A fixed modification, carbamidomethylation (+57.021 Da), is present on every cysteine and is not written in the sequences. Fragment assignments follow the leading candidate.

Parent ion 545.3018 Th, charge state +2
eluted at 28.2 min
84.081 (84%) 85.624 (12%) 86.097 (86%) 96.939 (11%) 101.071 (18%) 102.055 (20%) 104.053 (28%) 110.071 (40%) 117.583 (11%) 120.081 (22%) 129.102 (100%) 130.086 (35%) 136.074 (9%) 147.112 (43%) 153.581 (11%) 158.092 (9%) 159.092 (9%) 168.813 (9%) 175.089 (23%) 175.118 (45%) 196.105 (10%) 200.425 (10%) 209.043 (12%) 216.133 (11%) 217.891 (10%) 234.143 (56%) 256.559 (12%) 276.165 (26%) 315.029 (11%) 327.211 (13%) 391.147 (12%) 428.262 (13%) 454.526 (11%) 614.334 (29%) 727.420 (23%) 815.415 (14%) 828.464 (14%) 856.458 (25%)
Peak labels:
129.102  y1-H2O
86.097  imm L/I
84.081  imm K-NH3
234.143  y2
147.112  y1
130.086  y1-NH3
614.334  b5
856.458  b7
727.420  b6
102.055  imm E
828.464  a7
327.211  b3
428.262  b4
216.133  y2-H2O
159.092  imm W
Candidates, best first:
* RAVTWLESK [near certain, 99%]
PTMs: none | Molecular formula: C49H80N14O14 | Precursor error: -8.1 ppm | Backbone bonds with an ion: 6 of 8 | Source protein: Squalene--hopene cyclase (shc, A0A0K2G895) | Location: 591-599 | Taxon: Nitrospira moscoviensis

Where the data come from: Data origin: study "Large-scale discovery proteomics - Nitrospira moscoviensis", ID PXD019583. The sample was prepared from Nitrospira moscoviensis. Sample details: run type: fraction series; strain: M-1; genome: NZ_CP011801.1; material: cells; medium: NOB mineral salts medium with nitrite; setting: membrane bioreactor, steady state; extract: soluble protein fraction, high pH reversed-phase fractionated; fraction: high pH fraction 4. The peptides come from proteins digested with trypsin. Instrument for these spectra: Q Exactive.